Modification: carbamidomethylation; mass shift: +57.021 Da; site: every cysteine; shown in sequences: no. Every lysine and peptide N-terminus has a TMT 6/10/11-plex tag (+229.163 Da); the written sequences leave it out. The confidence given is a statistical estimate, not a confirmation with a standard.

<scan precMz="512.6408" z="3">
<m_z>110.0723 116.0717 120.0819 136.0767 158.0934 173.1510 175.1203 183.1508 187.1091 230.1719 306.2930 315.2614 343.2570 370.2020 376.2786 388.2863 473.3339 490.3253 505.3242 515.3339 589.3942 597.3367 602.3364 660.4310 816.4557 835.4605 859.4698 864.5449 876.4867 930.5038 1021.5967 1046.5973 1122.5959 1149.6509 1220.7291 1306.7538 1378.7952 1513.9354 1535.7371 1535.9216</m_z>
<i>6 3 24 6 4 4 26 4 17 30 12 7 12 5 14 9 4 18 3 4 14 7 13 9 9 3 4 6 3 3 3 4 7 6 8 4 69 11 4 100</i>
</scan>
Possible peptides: {"IFVAPIEQVIR with a sodium ion in place of a proton (+21.982 Da) (unlocalised)": "90%"}
Measured neutral mass: 1534.901 Da
Assignments:
175.1203,y1
515.3339,y4
876.4867,y7
1046.5973,y9
597.3367,y10++
343.2570,b1
490.3253,b2
589.3942,b3
660.4310,b4
1021.5967,b7
1149.6509,b8
158.0934,y1-NH3
859.4698,y7-NH3
930.5038,y8-NH3
315.2614,a1
1535.9216,precursor
120.0819,F immonium
230.1719,intact tag

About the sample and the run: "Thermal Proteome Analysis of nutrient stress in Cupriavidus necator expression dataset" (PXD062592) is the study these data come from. Species of origin: Cupriavidus necator H16. Recorded for this sample: strain: H16; material: cells. Protease: trypsin. Acquisition was done on Q Exactive. The software merged each recognised isotope cluster into one peak at charge 1.